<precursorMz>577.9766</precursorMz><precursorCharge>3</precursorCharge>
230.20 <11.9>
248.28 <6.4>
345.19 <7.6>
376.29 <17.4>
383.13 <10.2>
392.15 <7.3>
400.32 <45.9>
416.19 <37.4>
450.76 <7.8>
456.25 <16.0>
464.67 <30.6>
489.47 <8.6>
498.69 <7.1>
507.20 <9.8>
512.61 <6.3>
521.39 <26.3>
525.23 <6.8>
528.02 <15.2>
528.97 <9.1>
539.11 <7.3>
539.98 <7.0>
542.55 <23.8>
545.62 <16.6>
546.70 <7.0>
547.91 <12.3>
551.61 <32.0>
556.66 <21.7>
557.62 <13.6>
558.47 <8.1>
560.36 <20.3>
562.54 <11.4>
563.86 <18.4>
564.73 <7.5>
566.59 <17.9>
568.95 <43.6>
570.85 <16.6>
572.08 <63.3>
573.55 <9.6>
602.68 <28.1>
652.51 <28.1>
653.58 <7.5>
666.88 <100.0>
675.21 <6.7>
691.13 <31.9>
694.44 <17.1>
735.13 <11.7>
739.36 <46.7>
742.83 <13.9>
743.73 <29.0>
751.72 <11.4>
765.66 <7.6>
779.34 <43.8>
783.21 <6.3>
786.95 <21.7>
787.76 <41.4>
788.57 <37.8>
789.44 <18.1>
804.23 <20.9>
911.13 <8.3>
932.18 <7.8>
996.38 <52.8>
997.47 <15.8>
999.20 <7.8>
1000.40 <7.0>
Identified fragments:
| m/z | ion |
|---|---|
| 400.32 | y_4 |
| 528.02 | y_5 |
| 691.13 | y_6 |
| 804.23 | y_7 |
| 932.18 | y_8 |
| 694.44 | y_12++ |
| 345.19 | b_1 |
| 464.67 | b_6++ |
| 521.39 | b_7++ |
| 602.68 | b_8++ |
| 666.88 | b_9++ |
| 743.73 | b_11++ |
| 779.34 | b_12++ |
| 383.13 | y_4-NH3 |
| 783.21 | b_5-NH3 |
| 572.08 | parent-H2O+++ |
Ranked matches:
  (+229.16)-DRPAMQLYQPGAR (99%)
Modifications: a TMT 6/10/11-plex tag on the N-terminus
Molecular formula: C72[13C]4H123N22[15N]O21S
Monoisotopic mass: 1730.9089 Da
Matched intensity: 38%
Backbone bonds with an ion: 8 of 12
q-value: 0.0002
Protein: UPF3 regulator of nonsense transcripts homolog B (yeast) (Upf3b, Q3ULL6)
Location: 424-436
Organism: Mus musculus
Neutral mass: 1730.908 Da

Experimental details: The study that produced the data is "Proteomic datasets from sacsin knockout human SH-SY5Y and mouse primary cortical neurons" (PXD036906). The sample was obtained from Mus musculus. Protease used: trypsin. The technique used to fragment the peptides was CID. Fragment m/z values are accurate only to about 0.5.